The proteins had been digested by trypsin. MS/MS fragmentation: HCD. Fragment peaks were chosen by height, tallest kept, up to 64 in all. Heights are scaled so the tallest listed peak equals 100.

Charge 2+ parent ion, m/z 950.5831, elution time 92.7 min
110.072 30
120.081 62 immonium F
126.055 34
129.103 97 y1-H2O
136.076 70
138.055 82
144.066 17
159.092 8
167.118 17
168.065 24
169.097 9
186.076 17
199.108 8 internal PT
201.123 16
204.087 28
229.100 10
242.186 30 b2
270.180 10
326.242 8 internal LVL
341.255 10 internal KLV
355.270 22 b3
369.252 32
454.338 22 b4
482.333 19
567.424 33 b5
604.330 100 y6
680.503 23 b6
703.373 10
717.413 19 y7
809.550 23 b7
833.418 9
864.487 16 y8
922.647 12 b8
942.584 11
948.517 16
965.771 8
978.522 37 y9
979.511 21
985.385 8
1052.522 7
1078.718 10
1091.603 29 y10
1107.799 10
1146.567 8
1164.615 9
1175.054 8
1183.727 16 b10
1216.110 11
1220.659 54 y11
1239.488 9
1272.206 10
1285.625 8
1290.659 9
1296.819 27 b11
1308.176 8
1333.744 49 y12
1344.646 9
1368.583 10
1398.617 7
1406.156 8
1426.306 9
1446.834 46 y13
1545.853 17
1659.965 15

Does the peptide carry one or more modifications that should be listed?
Nope.

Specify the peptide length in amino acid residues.
It contains 17 residues.

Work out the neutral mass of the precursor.
1899.152 Da; that is (m/z − 1.00728) times 2.

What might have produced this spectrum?
LKLVLLELNFLPTTGTK (very strong)

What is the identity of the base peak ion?
Assignment for m/z 604.330: y6, i.e. the last 6 residues (PTTGTK), charge 1+.

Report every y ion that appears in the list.
y6, y7, y8, y9, y10, y11, y12 and y13.

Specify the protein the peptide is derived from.
26S proteasome non-ATPase regulatory subunit 8 (PSMD8, P48556), residues 119 to 135.